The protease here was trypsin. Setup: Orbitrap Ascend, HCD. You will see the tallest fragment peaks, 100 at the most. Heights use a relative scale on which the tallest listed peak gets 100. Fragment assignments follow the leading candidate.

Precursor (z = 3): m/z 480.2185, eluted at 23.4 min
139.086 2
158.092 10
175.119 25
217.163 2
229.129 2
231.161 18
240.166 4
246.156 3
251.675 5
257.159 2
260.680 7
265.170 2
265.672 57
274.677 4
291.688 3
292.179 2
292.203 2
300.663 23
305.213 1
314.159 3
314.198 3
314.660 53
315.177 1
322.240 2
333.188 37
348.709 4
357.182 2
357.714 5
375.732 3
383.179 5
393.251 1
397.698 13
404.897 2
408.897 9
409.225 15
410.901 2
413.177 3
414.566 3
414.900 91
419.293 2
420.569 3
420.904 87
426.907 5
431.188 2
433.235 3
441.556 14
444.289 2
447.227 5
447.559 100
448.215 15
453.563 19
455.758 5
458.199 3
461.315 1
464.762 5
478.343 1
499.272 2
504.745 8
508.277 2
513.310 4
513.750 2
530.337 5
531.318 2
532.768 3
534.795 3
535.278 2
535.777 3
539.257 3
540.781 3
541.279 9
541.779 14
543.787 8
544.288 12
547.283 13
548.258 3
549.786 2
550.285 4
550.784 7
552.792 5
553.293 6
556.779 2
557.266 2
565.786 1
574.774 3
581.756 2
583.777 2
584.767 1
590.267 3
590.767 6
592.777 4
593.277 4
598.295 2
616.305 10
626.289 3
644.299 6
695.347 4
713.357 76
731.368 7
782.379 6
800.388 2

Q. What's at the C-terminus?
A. R (arginine).

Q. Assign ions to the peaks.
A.
- y1, 175.119
- y2, 246.156
- y3, 333.188
- y4, 448.215
- y5, 547.283
- b1, 461.315
- b1 2+, 231.161
- b2 2+, 314.660
- y1-NH3, 158.092
- y2-NH3, 229.129
- y3-H2O, 315.177
- y4-NH3, 431.188
- y6-H3PO4, 616.305
- y7-H3PO4, 713.357
- y7-H3PO4 2+, 357.182
- b2-H3PO4, 530.337
- b2-H3PO4 2+, 265.672
- b3-H3PO4 2+, 314.198
- b4-H3PO4 2+, 397.698
- b5-H3PO4 2+, 447.227
- b6-H3PO4 2+, 504.745
- b7-H3PO4 2+, 548.258
- b8-H3PO4 2+, 583.777
- parent-H3PO4 3+, 447.559
- cleaved tag, 305.213

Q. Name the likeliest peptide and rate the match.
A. (tmtpro)-RS(ph)PS(ph)VDSAR
Posterior probability: 99%